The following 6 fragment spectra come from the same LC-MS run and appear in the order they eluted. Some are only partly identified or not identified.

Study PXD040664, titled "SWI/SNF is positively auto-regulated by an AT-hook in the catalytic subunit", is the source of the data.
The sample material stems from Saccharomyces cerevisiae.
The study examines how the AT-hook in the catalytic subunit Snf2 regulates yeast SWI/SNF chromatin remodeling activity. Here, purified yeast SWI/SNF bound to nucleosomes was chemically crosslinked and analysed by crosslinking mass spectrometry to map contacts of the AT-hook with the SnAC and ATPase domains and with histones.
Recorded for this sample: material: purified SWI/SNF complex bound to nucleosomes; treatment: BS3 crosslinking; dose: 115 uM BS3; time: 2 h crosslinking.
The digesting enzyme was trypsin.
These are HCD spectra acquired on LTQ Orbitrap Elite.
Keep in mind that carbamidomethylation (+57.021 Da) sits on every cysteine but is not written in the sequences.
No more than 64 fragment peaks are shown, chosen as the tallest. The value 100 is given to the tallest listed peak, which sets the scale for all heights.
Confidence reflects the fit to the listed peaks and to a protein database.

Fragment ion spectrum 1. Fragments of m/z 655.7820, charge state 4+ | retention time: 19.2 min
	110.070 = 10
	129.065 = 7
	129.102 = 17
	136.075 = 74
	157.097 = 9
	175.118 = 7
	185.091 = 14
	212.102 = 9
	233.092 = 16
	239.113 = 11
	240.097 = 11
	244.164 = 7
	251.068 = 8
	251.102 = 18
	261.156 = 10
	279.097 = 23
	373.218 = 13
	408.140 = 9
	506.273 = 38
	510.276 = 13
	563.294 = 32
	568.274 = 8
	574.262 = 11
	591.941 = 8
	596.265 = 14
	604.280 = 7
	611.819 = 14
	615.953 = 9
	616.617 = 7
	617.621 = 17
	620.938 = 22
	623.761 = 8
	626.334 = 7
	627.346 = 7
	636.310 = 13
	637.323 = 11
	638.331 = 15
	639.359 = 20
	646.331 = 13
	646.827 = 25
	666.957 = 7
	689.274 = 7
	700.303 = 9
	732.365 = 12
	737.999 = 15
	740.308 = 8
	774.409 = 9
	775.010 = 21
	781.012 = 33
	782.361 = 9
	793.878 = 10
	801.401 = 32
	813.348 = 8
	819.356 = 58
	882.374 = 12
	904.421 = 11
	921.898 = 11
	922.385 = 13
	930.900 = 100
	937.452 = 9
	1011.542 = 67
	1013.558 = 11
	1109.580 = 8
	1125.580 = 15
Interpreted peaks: y3 +GGK (261.156); y7 (732.365); y9 +GD (904.421); y11++ +EN (574.262); y13++ +DD (689.274); y17++ (882.374); y18++ +P (930.900); y18+++ (620.938); y20+++ +TH (700.303); y21+++ +I (737.999); y22+++ +E (781.012); y23+++ +D (819.356); b2 +YD (279.097); b3 +E (408.140); y1-H2O (129.102); y18-H2O++ (921.898); y18-NH3++ (922.385); a2 (251.102); int. PS-CO (157.097); int. PS (185.091); int. TH (239.113); immonium H (110.070); immonium Y (136.075)
Best match: YDEITHPPSTTDDENGDKNDNGGK at M+1
Certainty: secure

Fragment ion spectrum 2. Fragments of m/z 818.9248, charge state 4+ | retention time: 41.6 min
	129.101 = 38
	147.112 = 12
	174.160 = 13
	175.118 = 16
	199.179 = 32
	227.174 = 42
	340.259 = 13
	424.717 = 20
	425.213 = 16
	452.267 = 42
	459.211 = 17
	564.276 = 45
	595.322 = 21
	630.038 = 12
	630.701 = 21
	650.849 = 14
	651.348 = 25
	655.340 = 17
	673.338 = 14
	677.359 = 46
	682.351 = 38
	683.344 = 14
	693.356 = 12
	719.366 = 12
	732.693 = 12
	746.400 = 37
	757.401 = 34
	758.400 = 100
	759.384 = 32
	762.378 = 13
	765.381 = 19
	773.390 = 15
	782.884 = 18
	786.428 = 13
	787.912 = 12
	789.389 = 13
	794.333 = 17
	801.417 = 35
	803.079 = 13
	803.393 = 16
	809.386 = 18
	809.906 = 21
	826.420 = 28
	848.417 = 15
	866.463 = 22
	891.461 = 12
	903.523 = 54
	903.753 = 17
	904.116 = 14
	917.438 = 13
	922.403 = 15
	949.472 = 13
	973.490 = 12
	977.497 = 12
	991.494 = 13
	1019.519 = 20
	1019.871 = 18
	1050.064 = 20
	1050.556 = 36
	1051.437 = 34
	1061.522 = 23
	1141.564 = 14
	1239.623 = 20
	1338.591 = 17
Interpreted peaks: y1 +R (175.118); y5 (595.322); y6 +S (682.351); y8 +AI (866.463); y19++ (1050.064); y27+++ (1019.519); b8 (917.438); b8++ (459.211); b22+++ (826.420); y14-H2O++ (746.400); b12-H2O++ (683.344)
Best match: SQKEEISDQKPIEHIKEGSEIAISSLGYR at M+1
Certainty: uncertain
Alternative assignments: SQ[Deamidated]KEEISDQKPIEHIKEGSEIAISSLGYR - outside chance; SQKEEISDQ[Deamidated]KPIEHIKEGSEIAISSLGYR - outside chance

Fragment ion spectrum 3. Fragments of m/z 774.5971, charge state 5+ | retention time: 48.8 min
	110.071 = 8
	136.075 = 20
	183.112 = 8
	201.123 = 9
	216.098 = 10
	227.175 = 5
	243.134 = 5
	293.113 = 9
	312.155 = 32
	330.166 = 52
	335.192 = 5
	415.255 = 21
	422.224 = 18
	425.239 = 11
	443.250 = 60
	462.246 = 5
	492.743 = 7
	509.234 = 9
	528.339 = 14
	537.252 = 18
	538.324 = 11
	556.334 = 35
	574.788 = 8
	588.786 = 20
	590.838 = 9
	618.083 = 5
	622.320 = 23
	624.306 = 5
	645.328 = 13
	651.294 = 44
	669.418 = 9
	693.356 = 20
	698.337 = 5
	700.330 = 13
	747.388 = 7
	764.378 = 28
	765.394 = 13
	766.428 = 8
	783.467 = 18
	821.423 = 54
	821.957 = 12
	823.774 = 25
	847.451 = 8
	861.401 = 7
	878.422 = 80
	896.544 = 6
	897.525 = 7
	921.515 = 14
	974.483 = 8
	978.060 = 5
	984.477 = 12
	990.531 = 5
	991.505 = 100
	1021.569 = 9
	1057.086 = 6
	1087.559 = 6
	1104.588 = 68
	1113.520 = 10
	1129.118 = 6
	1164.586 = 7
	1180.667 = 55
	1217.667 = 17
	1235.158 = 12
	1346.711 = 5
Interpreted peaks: y7 (783.467); y11 (1180.667); y11++ (590.838); y17++ (921.515); y18++ +I (978.060); y19++ +S (1021.569); y20++ +A (1057.086); y22++ +GS (1129.118); y24++ +PD (1235.158); y24+++ (823.774); y25+++ +A (847.451); b4 (509.234); b5 +L (622.320); b6 +A (693.356); b8 +QY (984.477); b8++ (492.743); b9 +E (1113.520); b12++ +SQA (700.330); int. GSA (216.098); int. LPNH (462.246); immonium H (110.071); immonium Y (136.075)
Best match: HEELLAQYESQAPDGSASISLPNHIPSVNPSNKPIK at M+1
Certainty: probable

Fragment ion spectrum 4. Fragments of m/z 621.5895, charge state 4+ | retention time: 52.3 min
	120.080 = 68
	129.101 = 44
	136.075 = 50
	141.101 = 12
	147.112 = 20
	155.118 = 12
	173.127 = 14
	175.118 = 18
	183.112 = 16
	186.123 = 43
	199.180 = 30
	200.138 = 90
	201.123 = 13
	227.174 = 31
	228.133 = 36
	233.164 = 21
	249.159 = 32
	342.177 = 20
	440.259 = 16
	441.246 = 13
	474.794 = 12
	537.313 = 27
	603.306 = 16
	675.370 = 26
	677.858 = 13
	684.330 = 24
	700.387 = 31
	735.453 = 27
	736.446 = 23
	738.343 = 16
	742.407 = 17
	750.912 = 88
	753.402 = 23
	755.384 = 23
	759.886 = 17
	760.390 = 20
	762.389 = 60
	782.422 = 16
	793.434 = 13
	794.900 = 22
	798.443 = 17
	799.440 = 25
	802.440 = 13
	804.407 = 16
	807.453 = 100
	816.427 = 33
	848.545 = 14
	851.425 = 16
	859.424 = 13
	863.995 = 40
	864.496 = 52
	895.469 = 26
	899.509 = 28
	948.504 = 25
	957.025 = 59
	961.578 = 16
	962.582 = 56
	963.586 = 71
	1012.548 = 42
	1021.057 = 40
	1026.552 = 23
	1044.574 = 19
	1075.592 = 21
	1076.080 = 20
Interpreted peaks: y1 +K (147.112); y8 (1044.574); y11++ +NQL (700.387); y12++ +T (750.912); y13++ +L (807.453); y14++ +L (863.995); y15++ +A (899.509); y16++ +D (957.025); y17++ +Q (1021.057); b2 +NI (228.133); b3 +N (342.177); b4 +V (441.246); b6 +QD (684.330); y1-H2O (129.101); y7-NH3 (864.496); y13-H2O++ (798.443); y17-NH3++ (1012.548); b7-NH3 (738.343); b8-NH3 (851.425); a2 (200.138); int. LL-CO (199.180); int. LL (227.174); immonium Y (136.075)
Best match: NINVQDALLTNQLYKNHELLK at M+2
Certainty: secure

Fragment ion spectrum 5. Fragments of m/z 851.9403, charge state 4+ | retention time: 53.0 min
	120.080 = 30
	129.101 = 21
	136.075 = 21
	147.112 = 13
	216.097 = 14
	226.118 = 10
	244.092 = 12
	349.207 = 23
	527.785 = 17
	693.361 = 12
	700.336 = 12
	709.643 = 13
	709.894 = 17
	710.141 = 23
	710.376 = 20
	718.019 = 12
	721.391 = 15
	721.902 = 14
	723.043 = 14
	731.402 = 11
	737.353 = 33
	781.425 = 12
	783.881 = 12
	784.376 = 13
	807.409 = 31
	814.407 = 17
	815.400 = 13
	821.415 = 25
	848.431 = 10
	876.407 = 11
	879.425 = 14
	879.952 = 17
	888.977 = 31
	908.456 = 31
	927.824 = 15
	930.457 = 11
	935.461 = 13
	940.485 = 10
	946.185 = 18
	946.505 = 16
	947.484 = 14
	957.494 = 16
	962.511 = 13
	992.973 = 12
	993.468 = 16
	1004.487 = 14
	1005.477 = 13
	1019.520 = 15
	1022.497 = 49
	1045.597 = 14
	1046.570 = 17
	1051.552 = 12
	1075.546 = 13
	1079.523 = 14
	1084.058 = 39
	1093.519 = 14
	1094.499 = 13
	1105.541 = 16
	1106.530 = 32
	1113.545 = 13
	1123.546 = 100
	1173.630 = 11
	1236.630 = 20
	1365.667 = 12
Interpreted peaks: y1 +K (147.112); y3 +TT (349.207); y7 (807.409); y8 +T (908.456); y9 +N (1022.497); y10 +T (1123.546); y11 +I (1236.630); y12 +E (1365.667); b9 (1045.597); b14++ (781.425); b16++ +TN (888.977); b17++ +F (962.511); b18++ +N (1019.520); b19++ +E (1084.058); b19+++ (723.043); b25+++ (947.484); y1-H2O (129.101); y9-H2O (1004.487); y9-NH3 (1005.477); y10-H2O (1105.541); y10-NH3 (1106.530); b2-NH3 (226.118); b13-H2O++ (721.902); b19-NH3++ (1075.546); int. TN (216.097); int. NE (244.092); immonium F (120.080); immonium Y (136.075)
Best match: NKYLKDVLAQTSVTTNFNEITNTDETITTK at M+2
Certainty: probable

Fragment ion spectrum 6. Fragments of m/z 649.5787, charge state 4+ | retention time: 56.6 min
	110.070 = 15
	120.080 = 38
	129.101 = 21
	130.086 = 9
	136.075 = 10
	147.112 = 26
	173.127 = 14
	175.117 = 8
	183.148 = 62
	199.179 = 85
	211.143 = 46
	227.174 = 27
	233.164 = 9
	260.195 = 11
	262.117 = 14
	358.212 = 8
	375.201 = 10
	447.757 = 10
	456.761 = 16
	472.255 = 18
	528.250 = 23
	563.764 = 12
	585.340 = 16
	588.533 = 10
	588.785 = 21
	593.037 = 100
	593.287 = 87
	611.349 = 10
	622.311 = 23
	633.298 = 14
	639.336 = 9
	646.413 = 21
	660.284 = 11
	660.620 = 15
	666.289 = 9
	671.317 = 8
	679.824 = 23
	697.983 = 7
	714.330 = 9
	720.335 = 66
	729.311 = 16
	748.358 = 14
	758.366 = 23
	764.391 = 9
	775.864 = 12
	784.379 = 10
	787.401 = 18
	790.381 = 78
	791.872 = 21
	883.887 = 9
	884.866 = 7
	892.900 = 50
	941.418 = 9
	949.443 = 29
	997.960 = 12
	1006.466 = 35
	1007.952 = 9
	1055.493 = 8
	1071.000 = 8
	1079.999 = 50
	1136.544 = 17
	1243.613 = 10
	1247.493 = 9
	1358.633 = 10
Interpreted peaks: y1 +K (147.112); y2 +I (260.195); y6 (646.413); y8++ +EH (456.761); y11 +SED (1243.613); y11++ (622.311); y12 +N[Deamidated] (1358.633); y12++ (679.824); y13++ +H (748.358); y14++ +S (791.872); y14+++ (528.250); y16++ +SD (892.900); y17++ +I (949.443); y17+++ (633.298); y18++ +N (1006.466); y18+++ (671.317); y19++ +F (1079.999); y19+++ (720.335); y20++ +L (1136.544); y21+++ +P (790.381); y21++++ (593.037); b2 +II (227.174); y1-H2O (129.101); y1-NH3 (130.086); y8-H2O++ (447.757); y16-H2O++ (883.887); y18-NH3++ (997.960); y19-H2O++ (1071.000); a2 (199.179); int. IP-CO (183.148); int. IP (211.143); int. FN (262.117); int. PLF (358.212); int. LFN (375.201); int. PLFN (472.255); int. PLFNI (585.340); immonium H (110.070); immonium F (120.080); y21++++ isotope (593.287)
Best match: IIPLFNISDSHN[Deamidated]SEDEHTATLIK
Certainty: secure